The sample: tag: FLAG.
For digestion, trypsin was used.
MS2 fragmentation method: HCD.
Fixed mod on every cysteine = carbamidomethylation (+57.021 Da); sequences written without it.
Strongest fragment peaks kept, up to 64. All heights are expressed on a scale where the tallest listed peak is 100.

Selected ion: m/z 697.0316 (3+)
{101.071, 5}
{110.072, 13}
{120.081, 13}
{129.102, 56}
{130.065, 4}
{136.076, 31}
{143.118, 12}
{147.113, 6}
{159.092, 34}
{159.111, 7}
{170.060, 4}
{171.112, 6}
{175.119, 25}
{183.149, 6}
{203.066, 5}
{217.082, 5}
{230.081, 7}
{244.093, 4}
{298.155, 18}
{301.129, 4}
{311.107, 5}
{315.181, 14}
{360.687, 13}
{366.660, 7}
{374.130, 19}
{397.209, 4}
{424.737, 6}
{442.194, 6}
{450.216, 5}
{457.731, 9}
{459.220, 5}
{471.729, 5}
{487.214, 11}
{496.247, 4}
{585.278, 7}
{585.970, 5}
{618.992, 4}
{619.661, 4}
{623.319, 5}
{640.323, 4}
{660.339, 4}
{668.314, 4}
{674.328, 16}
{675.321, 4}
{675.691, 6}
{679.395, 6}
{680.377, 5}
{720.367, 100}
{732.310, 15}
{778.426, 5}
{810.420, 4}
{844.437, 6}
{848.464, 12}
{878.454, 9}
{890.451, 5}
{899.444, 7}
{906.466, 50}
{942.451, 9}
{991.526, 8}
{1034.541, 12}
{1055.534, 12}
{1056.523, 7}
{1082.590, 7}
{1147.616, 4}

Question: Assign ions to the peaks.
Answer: {"Imm-H": 110.072, "Imm-Y": 136.076, "a2": 143.118, "Imm-W": 159.092, "b2": 171.112, "y1": 175.119, "int. YH": 301.129, "int. WK": 315.181, "y6++": 360.687, "b6++": 366.660, "y7++": 424.737, "b8++": 471.729, "b5": 585.278, "y14+++": 585.970, "y5": 623.319, "y15+++": 640.323, "b6-CH4SO": 668.314, "precursor-CH4SO+++": 675.691, "y6": 720.367, "b6": 732.310, "y7": 848.464, "y14++": 878.454, "b8": 942.451, "y8": 1034.541, "b9": 1055.534, "y9": 1147.616}

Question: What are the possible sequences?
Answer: AVYHNM(+15.99)PLIWKPGYLDR (0.99)